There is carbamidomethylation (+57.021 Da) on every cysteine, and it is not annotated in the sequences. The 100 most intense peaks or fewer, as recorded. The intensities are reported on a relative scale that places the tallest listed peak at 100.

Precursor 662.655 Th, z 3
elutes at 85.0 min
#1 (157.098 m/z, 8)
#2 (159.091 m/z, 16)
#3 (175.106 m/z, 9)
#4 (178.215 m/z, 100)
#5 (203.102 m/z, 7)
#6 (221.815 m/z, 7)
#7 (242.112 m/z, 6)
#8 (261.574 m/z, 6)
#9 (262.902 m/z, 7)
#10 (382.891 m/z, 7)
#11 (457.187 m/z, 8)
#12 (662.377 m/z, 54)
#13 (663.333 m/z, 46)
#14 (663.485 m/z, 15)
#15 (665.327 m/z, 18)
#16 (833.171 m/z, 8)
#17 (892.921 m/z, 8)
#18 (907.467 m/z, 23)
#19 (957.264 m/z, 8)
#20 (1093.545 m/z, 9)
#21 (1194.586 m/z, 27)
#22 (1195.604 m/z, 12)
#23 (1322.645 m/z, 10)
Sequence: TTGAFWQTWK[GG]DFEVR [90%]
PTMs: a diglycine remnant of ubiquitin on K10; Chemical formula: C92H128N24O26; Explained intensity: 30%; Cleavages seen: 6 of 14; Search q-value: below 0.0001; Order not shown by the fragments: G3-W6, D11-R15
Fragment annotation:
159.091	imm W
175.106	a2
203.102	b2
242.112	b3-18
665.327	y5
907.467	y6
1093.545	y7
1194.586	y8
1322.645	y9

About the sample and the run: Species: Homo sapiens. Sample details: strain: HEK293T; material: cells; genotype: mysterin RZ finger mutant (H4509A) overexpression; extract: K-ε-GG ubiquitin remnant peptide enrichment. The digest was prepared with trypsin. Data were collected with HCD fragmentation on Orbitrap Fusion Lumos.